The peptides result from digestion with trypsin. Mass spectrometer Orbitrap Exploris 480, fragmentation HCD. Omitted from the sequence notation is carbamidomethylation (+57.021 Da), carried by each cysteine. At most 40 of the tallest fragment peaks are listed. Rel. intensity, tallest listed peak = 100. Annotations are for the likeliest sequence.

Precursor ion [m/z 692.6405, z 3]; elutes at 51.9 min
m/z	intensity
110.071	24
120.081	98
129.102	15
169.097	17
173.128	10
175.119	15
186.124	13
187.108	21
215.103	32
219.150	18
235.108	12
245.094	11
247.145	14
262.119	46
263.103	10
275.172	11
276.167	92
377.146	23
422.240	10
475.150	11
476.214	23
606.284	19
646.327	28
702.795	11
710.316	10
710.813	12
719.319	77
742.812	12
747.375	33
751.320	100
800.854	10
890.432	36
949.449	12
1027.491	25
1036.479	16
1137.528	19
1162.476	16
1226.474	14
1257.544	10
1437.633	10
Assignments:
- 110.071: Imm-H
- 120.081: Imm-F
- 175.119: y1
- 187.108: a2
- 215.103: b2
- 235.108: int. DF-CO
- 245.094: int. PM(+15.99)
- 262.119: int. FN
- 263.103: int. DF
- 276.167: y2
- 377.146: int. DFN
- 475.150: int. PM(+15.99)DD
- 476.214: b4
- 606.284: y5
- 702.795: y12^2
- 719.319: y13-CH4SO^2
- 742.812: y13-NH3^2
- 751.320: y13^2
- 800.854: y14^2
- 890.432: y8
- 1027.491: y9
- 1226.474: b11-NH3
- 1257.544: y11
- 1437.633: y13-CH4SO
Peptide: VDFNVPM(+15.99)DDHGNITNDTR
Confidence in the match: very strong, 99%
PTMs: oxidation on M7 | Monoisotopic mass: 2074.9014 Da | Bond coverage: 10 of 17 | Observed mass: 2074.900 Da